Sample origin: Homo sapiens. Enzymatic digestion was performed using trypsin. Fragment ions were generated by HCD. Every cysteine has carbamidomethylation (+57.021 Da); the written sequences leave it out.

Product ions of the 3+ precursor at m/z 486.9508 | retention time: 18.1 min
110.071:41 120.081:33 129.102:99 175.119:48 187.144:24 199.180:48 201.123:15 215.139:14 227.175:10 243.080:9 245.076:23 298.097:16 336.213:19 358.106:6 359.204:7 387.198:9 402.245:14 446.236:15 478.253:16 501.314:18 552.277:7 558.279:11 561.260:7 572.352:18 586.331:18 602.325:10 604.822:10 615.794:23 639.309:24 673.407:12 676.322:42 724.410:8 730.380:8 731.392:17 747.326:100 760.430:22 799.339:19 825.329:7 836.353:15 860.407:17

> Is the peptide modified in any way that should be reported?
No modifications to list.

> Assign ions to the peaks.
175.119 y1; 402.245 y3; 501.314 y4; 572.352 y5; 760.430 y7; 586.331 b5

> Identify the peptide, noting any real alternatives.
RKATEISTAVVQR, 0.99